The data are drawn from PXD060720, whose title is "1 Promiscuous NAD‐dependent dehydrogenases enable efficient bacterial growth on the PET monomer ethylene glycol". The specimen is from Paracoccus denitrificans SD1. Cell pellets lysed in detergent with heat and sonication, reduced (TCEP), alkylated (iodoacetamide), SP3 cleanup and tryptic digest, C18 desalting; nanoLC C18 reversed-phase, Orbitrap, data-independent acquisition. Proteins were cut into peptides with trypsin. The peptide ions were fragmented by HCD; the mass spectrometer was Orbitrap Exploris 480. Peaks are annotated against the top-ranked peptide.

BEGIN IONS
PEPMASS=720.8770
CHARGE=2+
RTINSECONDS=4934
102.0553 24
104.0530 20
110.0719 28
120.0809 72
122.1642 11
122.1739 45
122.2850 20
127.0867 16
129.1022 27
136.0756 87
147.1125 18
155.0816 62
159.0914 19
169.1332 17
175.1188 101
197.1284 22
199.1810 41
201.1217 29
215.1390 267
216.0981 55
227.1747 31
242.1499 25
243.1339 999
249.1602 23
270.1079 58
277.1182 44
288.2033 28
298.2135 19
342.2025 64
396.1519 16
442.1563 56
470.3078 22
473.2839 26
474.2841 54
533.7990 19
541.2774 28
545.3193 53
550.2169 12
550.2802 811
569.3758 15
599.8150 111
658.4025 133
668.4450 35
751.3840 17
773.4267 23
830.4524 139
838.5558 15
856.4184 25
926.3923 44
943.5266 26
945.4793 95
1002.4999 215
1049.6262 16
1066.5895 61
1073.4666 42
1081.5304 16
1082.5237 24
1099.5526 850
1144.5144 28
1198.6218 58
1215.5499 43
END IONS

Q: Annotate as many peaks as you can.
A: 175.1188 [y1 +R], 288.2033 [y2 +L], 474.2841 [y3 +W], 545.3193 [y4 +A], 658.4025 [y5 +L], 773.4267 [y6 +D], 830.4524 [y7 +G], 945.4793 [y8 +D], 1002.4999 [y9 +G], 1099.5526 [y10 +P], 550.2802 [y10++], 1198.6218 [y11 +V], 599.8150 [y11++], 243.1339 [b2 +IE], 342.2025 [b3 +V], 1082.5237 [y10-NH3], 541.2774 [y10-H2O++], 215.1390 [a2], 127.0867 [PG-CO internal], 155.0816 [PG internal], 169.1332 [VP-CO internal], 197.1284 [VP internal], 270.1079 [PGD internal], 442.1563 [PGDGD internal], 102.0553 [Imm-E], 159.0914 [Imm-W]

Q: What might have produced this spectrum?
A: IEVPGDGDLAWLR (99%)
Probable second peptide in the scan: NFVHMGVAVGTPNGLVVPVVR [z=3] - 470.3078 [y4], 569.3758 [y5], 668.4450 [y6], 838.5558 [y8], 856.4184 [b8]